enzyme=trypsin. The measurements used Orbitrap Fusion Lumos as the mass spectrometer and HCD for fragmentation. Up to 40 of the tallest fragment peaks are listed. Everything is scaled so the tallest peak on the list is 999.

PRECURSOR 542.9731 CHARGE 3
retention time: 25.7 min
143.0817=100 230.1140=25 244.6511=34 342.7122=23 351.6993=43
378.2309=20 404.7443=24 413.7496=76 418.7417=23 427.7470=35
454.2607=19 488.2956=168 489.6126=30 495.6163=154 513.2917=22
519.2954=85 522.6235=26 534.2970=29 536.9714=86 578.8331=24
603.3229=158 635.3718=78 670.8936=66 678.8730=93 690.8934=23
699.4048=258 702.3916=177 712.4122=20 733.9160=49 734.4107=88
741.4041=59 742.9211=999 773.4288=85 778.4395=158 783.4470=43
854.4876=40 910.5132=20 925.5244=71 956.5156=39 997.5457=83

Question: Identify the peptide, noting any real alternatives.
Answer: AASGALRNLAVDARNK [99%]

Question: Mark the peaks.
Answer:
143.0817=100[b2] 230.1140=25[b3] 244.6511=34[y4²⁺] 342.7122=23[none] 351.6993=43[y6²⁺]
378.2309=20[none] 404.7443=24[none] 413.7496=76[none] 418.7417=23[b9-H2O²⁺] 427.7470=35[b9²⁺]
454.2607=19[b10-H2O²⁺] 488.2956=168[y4] 489.6126=30[none] 495.6163=154[y14³⁺] 513.2917=22[none]
519.2954=85[y15³⁺] 522.6235=26[none] 534.2970=29[none] 536.9714=86[precursor-H2O³⁺] 578.8331=24[y10²⁺]
603.3229=158[y5] 635.3718=78[y11²⁺] 670.8936=66[y12²⁺] 678.8730=93[none] 690.8934=23[y13-NH3²⁺]
699.4048=258[y13²⁺] 702.3916=177[y6] 712.4122=20[none] 733.9160=49[y14-H2O²⁺] 734.4107=88[y14-NH3²⁺]
741.4041=59[b8] 742.9211=999[y14²⁺] 773.4288=85[y7] 778.4395=158[y15²⁺] 783.4470=43[none]
854.4876=40[b9] 910.5132=20[none] 925.5244=71[b10] 956.5156=39[none] 997.5457=83[none]